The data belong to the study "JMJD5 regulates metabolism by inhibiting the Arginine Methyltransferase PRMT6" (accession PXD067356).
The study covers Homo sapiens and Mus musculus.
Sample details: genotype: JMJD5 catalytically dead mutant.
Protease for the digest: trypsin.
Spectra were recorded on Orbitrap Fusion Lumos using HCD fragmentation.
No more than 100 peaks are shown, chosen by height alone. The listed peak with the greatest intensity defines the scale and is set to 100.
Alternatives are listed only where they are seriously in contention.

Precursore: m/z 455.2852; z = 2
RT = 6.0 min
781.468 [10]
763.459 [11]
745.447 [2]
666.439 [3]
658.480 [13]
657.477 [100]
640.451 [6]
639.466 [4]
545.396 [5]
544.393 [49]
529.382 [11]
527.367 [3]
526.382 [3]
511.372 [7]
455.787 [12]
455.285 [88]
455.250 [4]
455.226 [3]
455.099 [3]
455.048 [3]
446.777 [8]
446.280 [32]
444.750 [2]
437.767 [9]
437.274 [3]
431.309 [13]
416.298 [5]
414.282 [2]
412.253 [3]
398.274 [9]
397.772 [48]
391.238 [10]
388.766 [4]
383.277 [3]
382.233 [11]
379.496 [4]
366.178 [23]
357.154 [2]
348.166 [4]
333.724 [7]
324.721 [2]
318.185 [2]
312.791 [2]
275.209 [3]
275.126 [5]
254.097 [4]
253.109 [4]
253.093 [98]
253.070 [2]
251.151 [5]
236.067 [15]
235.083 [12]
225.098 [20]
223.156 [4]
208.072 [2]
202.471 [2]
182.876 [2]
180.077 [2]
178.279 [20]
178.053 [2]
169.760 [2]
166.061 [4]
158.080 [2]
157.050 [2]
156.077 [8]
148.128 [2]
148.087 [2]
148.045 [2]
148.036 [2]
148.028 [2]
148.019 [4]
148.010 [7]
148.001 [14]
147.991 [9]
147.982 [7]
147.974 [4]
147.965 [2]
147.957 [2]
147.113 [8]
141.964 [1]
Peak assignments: [(147.113, "y1"), (275.209, "y2"), (431.309, "y3"), (544.393, "y4"), (657.477, "y5"), (397.772, "y6^2"), (253.093, "b2"), (366.178, "b3"), (318.185, "b5^2"), (763.459, "b6"), (382.233, "b6^2"), (414.282, "y3-NH3"), (526.382, "y4-H2O"), (527.367, "y4-NH3"), (640.451, "y5-NH3"), (235.083, "b2-H2O"), (348.166, "b3-H2O"), (745.447, "b6-H2O"), (225.098, "a2"), (446.280, "prec-H2O^2"), (455.285, "prec^2"), (223.156, "int(HL-CO)"), (251.151, "int(HL)"), (383.277, "int(LIR)"), (511.372, "int(LIRK)"), (254.097, "b2 iso1"), (398.274, "y6^2 iso1"), (455.787, "prec^2 iso1"), (545.396, "y4 iso1"), (658.480, "y5 iso1")]
Best candidate: DHLIRKK
Chance of being right: 0.99
Elemental formula: C40H72N14O10
Theoretical neutral mass: 908.5556 Da
Bonds covered: 6 of 6
Measured neutral mass: 908.556 Da
Order not shown by the fragments: none